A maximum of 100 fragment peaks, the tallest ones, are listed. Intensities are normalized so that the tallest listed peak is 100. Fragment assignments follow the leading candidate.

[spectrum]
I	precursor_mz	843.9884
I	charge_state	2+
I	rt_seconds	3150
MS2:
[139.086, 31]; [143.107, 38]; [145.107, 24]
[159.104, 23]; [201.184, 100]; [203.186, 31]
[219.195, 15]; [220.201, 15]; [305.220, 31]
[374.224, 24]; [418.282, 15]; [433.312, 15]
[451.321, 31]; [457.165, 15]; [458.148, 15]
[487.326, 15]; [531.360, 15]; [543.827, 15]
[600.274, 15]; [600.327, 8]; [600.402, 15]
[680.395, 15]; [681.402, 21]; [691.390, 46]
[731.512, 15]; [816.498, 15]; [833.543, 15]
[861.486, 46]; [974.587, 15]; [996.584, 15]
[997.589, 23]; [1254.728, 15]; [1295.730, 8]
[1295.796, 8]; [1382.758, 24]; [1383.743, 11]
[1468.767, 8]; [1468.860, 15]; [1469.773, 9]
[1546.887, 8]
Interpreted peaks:
451.321,y1 +K[iTRAQ8plex]
996.584,y6
1295.730,y9 +LAD
691.390,b4
861.486,b6 +GI
974.587,b7 +L
487.326,b2-H2O
Candidate sequences: {"[iTRAQ8plex]-SLADGILLC[Methylthio]K[iTRAQ8plex]": "confident"}
Modifications: an iTRAQ 8-plex tag on the N-terminus, methylthio (MMTS) blocking on C9 and an iTRAQ 8-plex tag on K10 | Chemical formula: C60[13C]14H131N17[15N]2O20S2 | Precursor error: -2.8 ppm | Backbone bonds with an ion: 5 of 9 | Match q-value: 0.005 | Source protein: Plastin-1 (PLS1, Q14651) | Residues: 158-167 | Protein's organism: Homo sapiens | Neutral mass: 1685.962 Da | Stretches of unproven order: L2-D4, G5-I6, L8-C9

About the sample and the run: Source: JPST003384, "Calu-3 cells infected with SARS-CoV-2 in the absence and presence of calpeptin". Taxon: Homo sapiens. Sample conditions: strain: Calu-3; material: cells. Peptides were produced with trypsin as the protease. Instrument | TripleTOF 5600.